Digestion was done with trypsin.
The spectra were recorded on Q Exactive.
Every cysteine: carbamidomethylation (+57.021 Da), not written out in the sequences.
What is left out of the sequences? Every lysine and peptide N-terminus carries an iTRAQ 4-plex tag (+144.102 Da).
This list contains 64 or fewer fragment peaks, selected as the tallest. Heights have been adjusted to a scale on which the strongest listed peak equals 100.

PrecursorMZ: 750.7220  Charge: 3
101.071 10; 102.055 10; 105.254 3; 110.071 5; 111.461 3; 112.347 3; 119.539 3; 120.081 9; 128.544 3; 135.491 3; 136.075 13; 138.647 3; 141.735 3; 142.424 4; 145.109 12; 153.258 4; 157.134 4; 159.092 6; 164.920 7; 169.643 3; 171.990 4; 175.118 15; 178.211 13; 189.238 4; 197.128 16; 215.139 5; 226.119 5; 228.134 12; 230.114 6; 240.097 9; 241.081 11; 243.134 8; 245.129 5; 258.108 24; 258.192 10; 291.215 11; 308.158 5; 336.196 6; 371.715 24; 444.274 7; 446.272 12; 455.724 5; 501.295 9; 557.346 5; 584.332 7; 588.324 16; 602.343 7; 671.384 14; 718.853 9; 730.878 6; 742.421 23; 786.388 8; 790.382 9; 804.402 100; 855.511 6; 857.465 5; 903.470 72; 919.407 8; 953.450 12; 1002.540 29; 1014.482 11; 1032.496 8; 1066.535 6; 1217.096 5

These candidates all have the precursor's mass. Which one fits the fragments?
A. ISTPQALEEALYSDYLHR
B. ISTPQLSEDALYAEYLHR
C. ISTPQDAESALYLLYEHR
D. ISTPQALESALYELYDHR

A (ISTPQALEEALYSDYLHR).

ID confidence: 0.99
Peaks accounted for: y1 at 175.118, y4 at 588.324, y6 at 790.382, y7 at 953.450, y8 at 1066.535, b1 at 258.192, b3 at 446.272, b5 at 671.384, b6 at 742.421, b7 at 855.511, imm. Q at 101.071, imm. E at 102.055, imm. H at 110.071, imm. Y at 136.075, tag ion at 145.109